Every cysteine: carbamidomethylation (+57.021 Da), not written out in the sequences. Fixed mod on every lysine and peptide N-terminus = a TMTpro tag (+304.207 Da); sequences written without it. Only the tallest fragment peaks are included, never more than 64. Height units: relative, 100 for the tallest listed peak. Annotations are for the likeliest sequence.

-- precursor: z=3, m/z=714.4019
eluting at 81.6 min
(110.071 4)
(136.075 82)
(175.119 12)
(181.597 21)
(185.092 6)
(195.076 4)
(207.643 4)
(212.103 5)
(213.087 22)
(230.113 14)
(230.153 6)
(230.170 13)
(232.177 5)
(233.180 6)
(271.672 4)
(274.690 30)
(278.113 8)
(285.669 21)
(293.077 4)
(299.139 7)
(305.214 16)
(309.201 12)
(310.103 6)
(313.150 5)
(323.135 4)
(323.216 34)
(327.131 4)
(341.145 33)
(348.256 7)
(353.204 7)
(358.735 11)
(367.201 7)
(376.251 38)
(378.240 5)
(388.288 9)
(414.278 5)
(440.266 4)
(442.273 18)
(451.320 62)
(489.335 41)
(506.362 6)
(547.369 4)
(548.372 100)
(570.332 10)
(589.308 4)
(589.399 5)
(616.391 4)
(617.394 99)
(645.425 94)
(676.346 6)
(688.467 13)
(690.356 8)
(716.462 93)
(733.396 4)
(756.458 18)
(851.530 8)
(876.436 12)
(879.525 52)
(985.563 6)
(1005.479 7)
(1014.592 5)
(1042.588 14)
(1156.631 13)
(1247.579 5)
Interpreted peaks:
immonium Y 136.075
PD-CO internal 185.092
NP internal 212.103
PD internal 213.087
y2++ 274.690
YN internal 278.113
YY-CO internal 299.139
whole tag 305.214
y3++ 323.216
YY internal 327.131
PDQ internal 341.145
a1 348.256
b1 376.251
y1 451.320
b2 489.335
y2 548.372
a3 589.399
b3 617.394
y3 645.425
a4 688.467
b4 716.462
y4-NH3 756.458
a5 851.530
b5 879.525
y6 985.563
a6 1014.592
b6 1042.588
b7 1156.631
Peptide call: AIQVYYNPDQPPK
ID confidence: almost certain
Mods: only the fixed ones
Monoisotopic mass: 2140.1814 Da
Precursor error: +1.2 ppm
Bonds covered: 10 of 12
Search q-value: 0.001
Protein's organism: Mus musculus

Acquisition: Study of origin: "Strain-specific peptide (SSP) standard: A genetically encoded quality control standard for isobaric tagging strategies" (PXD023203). Organism: Mus musculus. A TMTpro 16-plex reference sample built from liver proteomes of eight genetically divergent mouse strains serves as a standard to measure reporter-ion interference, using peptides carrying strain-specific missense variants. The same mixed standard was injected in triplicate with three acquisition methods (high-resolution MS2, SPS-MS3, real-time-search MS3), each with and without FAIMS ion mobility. Recorded for this sample: material: liver; mixed channels: liver from 8 mouse strains (129S1/SvImJ, A/J, C57BL/6J, CAST/EiJ, NOD/ShiLtJ, NZO/HlLtJ, PWK/PhJ, WSB/EiJ). Digested with trypsin. The fragmentation method was HCD, and the measurements were made on Orbitrap Eclipse.